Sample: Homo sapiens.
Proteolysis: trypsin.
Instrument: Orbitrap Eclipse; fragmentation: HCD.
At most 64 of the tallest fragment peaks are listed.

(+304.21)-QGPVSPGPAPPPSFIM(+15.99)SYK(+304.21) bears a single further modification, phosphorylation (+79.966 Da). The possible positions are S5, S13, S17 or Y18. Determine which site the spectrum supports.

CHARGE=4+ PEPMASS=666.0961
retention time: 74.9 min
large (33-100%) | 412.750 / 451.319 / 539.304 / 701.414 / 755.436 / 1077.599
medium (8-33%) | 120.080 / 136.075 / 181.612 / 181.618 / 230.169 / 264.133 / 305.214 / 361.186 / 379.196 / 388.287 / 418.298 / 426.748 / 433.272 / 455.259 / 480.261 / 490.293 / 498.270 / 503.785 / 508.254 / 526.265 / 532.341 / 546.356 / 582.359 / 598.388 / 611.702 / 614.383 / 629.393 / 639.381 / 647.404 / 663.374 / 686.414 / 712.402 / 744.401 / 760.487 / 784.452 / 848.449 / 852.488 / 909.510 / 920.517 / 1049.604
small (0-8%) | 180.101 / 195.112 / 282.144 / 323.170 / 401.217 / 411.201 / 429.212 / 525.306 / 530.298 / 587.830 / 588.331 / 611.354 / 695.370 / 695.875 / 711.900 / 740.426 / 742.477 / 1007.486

The modified site is S5, giving (+304.21)-QGPVS(+79.97)PGPAPPPSFIM(+15.99)SYK(+304.21). Judged by y9²⁺ at 695.370 and b7 at 1007.486, the fit is to S5 and not to S13. With the modification on S5 there is a fit to y3 at 701.414, y4 at 848.449 and b7 at 1007.486; with it on S17 there is not. y2 at 614.383, y3 at 701.414 and y4 at 848.449 can be explained by S5 but not by Y18.

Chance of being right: 99%
Peak assignments: y1 = 451.319, y2 = 614.383, y3 = 701.414, y4 = 848.449, y9²⁺ = 695.370, b1 = 433.272, b2 = 490.293, b4 = 686.414, b7 = 1007.486, y4-CH4SO = 784.452, y9-CH4SO²⁺ = 663.374, b5-H3PO4 = 755.436, b6-H3PO4 = 852.488, b7-H3PO4 = 909.510, b9-H3PO4 = 1077.599, int PPS-H2O = 264.133, int PPS = 282.144, int PGPA = 323.170, int PPPS = 379.196, int PPSF = 429.212, int PPPSF = 526.265, immonium F = 120.080, immonium Y = 136.075, intact tag = 305.214, y9²⁺ M+1 = 695.875